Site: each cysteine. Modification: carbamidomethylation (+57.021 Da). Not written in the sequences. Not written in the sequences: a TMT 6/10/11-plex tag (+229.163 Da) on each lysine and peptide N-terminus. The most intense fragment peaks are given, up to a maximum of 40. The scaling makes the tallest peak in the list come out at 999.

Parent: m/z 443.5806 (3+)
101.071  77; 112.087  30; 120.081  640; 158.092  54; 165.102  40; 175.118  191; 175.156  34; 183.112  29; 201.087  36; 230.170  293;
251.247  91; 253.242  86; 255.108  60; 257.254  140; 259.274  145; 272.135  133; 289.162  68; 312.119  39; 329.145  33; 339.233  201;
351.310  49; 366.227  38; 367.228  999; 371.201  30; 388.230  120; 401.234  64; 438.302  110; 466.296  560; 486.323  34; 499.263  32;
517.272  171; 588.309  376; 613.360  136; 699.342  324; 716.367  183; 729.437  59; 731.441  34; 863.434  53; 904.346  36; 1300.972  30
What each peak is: 101.071 = Q immonium | 112.087 = R-NH3 immonium | 120.081 = F immonium | 158.092 = y1-NH3 | 175.118 = y1 | 201.087 = AE internal | 230.170 = cleaved tag | 272.135 = y2-NH3 | 289.162 = y2 | 329.145 = QAE internal | 339.233 = a1 | 367.228 = b1 | 371.201 = y3-NH3 | 388.230 = y3 | 438.302 = a2 | 466.296 = b2 | 499.263 = y4-H2O | 517.272 = y4 | 588.309 = y5 | 613.360 = b3 | 699.342 = y6-NH3 | 716.367 = y6 | 863.434 = y7
Proposed sequence: HVFQAEVNR
ID confidence: confident, 99%
Precursor mass error: -0.0 ppm; Order taken from the database: none

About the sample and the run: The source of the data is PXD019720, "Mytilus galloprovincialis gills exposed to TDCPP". Origin (species): Mytilus galloprovincialis. Proteolysis: trypsin. Measurements were performed with LTQ Orbitrap Elite as the instrument.